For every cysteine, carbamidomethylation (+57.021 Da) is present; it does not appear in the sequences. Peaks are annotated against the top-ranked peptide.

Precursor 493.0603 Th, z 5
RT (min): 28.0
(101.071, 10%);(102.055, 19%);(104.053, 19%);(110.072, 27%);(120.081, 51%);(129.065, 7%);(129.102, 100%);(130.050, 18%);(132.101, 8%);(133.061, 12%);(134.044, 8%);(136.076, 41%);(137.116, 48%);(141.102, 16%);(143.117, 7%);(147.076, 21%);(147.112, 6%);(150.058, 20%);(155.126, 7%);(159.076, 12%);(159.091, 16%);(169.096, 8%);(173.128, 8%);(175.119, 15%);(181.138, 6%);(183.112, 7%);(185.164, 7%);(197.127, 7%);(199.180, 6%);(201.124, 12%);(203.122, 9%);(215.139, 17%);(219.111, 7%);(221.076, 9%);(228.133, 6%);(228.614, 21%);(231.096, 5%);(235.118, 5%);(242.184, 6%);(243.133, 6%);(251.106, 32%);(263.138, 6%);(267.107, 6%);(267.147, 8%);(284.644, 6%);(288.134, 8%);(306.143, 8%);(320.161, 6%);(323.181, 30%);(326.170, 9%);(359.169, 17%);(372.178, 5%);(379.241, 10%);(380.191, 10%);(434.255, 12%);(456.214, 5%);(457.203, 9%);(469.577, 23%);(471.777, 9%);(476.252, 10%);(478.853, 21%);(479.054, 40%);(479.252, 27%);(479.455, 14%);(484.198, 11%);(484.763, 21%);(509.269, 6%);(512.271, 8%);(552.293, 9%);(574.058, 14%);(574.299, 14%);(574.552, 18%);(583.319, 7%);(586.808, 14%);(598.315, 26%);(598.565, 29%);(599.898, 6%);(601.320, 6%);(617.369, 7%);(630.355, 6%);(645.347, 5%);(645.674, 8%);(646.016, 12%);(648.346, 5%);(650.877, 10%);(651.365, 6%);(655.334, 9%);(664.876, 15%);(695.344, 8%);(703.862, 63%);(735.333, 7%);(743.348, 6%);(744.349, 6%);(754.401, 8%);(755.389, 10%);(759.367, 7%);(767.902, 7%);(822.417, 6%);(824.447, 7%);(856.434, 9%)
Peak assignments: y1 +R (175.119), y4 +WQR (645.347), y4(2+) (323.181), y8(2+) (586.808), y9(2+) +H (655.334), y10(2+) +P (703.862), y10(3+) (469.577), y11(2+) +K (767.902), y11(3+) (512.271), y12(2+) +L (824.447), y15(3+) +GMV (645.674), y19(5+) (478.853), b2 +AP (169.096), y5-NH3 (743.348), y5-NH3(2+) (372.178), y10-NH3(2+) (695.344), a2 (141.102), a3 (228.133), int GMV (288.134), int SRN[Deamidated] (359.169), imm Q (101.071), imm M (104.053), imm H (110.072), imm F (120.081), imm W (159.091), y19(5+) isotope (479.054), y19(5+) 2nd isotope (479.252), y19(5+) 3rd isotope (479.455)
Top candidate: APSRN[Deamidated]GMVLKPHFHKDWQRR
How sure: strong
Mods: deamidation on N5 | Chemical formula: C109H169N37O27S | Error: -2.4 ppm | Matched intensity: 35% | Bond coverage: 10 of 19 | Protein match: Large ribosomal subunit protein eL13 (RPL13, P26373) | Protein positions: 2-21 | Taxon: Homo sapiens | Precursor neutral mass: 2460.265 Da | Order taken from the database: S3-N5, G6-V8, F13-D16, W17-R19

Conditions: The sample was obtained from Homo sapiens. Experimental condition: material: cell lysate; method: SILAC, Q Exactive; silac pair: MCF-10A vs MCF-7. The digest was prepared with trypsin. Tandem mass spectra were obtained by HCD.